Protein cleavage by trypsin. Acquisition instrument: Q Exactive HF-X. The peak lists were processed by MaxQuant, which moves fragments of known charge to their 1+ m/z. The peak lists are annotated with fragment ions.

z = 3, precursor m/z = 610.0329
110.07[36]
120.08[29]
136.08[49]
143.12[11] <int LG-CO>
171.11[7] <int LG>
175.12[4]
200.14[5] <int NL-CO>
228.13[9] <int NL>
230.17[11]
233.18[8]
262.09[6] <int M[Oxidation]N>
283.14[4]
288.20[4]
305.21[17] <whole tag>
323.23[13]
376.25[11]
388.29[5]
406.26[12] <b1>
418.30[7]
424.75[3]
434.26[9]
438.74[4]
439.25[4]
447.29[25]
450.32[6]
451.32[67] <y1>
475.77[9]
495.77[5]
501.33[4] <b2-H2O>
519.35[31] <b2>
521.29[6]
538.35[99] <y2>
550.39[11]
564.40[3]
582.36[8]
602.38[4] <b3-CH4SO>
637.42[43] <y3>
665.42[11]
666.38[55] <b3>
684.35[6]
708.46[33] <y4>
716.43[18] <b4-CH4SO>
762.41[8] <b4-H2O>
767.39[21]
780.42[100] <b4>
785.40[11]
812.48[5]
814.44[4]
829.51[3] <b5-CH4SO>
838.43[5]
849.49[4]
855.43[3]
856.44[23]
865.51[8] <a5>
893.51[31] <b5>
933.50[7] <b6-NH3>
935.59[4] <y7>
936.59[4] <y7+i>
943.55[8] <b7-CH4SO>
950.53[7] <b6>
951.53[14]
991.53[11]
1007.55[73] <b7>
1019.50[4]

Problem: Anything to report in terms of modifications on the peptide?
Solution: Yes. Modification list: a TMTpro tag on the N-terminus, oxidation on M3 and a TMTpro tag on K12.

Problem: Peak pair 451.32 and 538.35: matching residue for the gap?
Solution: Taking the difference yields 87.03, in agreement with serine (S), residue mass 87.03.

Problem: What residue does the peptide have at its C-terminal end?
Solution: It is lysine (K).

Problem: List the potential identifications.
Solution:
  [TMTpro]-TLM[Oxidation]NLGGLAVSK[TMTpro]	0.99

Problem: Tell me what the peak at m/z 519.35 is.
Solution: The identity of the m/z 519.35 peak is b2: the first 2 residues (TL), charge 1+.

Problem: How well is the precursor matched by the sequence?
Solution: By calculation the m/z is 610.0334, which means an error of -0.9 ppm.

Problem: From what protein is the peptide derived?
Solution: Transgelin (TAGLN2, A0A9F2R9M1), residues 128 to 139.

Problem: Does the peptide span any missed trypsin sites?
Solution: Zero.